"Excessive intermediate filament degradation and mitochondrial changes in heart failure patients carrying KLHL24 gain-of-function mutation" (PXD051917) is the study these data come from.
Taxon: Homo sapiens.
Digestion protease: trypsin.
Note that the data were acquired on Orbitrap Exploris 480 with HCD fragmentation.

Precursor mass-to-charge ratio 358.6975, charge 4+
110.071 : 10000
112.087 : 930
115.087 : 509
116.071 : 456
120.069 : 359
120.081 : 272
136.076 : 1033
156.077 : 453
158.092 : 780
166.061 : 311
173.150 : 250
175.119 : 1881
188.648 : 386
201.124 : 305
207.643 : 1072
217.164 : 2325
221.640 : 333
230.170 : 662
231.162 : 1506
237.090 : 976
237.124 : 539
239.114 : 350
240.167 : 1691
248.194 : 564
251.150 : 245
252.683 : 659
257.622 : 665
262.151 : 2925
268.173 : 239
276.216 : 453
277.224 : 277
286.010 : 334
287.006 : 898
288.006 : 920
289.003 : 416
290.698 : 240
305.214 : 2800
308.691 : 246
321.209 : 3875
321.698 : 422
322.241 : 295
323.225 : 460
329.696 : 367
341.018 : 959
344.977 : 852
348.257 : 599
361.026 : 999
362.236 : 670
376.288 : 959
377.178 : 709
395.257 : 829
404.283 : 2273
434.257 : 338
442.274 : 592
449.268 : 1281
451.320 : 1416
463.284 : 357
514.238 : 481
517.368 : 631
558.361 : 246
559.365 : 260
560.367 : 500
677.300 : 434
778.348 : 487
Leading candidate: (tmtpro)-VLHTYHDSR (near certain, 99%)
Precursor error: +1.2 ppm
Explained intensity: 45%
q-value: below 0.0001
Source protein: Septin-6 (SEPTIN6, Q14141)
Protein's organism: Homo sapiens
Neutral mass: 1430.761 Da
Residues the ladder does not order: none
Fragment matches:
imm(H) 110.07
y2 262.15
tag ion 305.21
b1 404.28
y1 175.12
imm(Y) 136.08
a1 376.29
imm(R-NH3) 112.09
y1-NH3 158.09
y3 377.18
y4 2+ 257.62
b2 517.37
y6 778.35
y4 514.24
y5 677.30